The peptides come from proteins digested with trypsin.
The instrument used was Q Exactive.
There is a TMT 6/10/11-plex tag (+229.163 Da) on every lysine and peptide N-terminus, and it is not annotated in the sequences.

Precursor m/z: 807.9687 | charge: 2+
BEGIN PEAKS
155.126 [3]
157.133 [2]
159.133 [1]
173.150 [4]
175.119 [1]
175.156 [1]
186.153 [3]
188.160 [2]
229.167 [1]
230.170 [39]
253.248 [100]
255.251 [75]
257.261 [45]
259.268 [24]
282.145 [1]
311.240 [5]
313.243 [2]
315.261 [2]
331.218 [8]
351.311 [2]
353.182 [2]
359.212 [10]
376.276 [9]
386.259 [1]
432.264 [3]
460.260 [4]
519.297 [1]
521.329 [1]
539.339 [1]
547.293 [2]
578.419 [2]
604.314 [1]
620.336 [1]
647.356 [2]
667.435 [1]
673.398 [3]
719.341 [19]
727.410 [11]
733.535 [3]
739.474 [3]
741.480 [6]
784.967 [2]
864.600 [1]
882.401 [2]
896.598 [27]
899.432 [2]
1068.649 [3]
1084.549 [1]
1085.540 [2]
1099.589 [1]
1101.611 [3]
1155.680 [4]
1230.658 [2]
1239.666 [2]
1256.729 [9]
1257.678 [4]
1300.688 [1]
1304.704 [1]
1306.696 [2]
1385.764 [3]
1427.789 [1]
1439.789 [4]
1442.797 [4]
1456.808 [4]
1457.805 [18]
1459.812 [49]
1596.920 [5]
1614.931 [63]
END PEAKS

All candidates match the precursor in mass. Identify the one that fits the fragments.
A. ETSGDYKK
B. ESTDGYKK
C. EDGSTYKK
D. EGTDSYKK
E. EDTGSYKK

ETSGDYKK, labeled A. How many b and y ions match? 14 for A, 11 for B, 9 for C, 9 for D and 9 for E.

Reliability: confident
Assignments: 1614.931 precursor; 230.170 cleaved tag; 896.598 y(3); 719.341 b(5); 359.212 b(1); 1256.729 y(7); 376.276 y(1); 331.218 a(1); 460.260 b(2); 1155.680 y(6); 733.535 y(2); 1068.649 y(5); 432.264 a(2); 882.401 b(6); 547.293 b(3); 1239.666 b(7); 604.314 b(4); 519.297 a(3); 620.336 b(7)^2